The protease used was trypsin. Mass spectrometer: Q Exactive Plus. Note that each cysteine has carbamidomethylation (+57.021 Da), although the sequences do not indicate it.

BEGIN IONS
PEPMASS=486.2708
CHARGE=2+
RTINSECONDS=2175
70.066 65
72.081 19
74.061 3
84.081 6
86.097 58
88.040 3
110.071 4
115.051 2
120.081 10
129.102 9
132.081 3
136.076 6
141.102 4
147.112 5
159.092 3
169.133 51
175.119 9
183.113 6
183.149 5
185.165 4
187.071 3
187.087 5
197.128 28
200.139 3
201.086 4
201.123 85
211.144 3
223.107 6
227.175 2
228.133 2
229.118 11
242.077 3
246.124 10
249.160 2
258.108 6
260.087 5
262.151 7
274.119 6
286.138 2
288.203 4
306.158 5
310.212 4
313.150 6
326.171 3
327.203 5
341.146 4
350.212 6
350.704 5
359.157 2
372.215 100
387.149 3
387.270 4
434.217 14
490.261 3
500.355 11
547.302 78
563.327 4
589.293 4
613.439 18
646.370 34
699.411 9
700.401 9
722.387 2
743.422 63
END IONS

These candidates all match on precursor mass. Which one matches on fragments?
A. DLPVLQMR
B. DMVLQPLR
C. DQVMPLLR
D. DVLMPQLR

Choice A, DLPVLQMR. Number of matched b and y ions: 9 for A, 2 for B, 2 for C and 2 for D.

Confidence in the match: almost certain
Ions assigned:
70.07: Imm-P
72.08: Imm-V
86.10: Imm-L/I
88.04: a1
169.13: internal PV-28
175.12: y1
183.15: internal LP-28
197.13: internal PV
201.12: a2
211.14: internal LP
229.12: b2
306.16: y2
310.21: internal LPV
326.17: b3
372.22: y6(2+)
434.22: y3
547.30: y4
646.37: y5
743.42: y6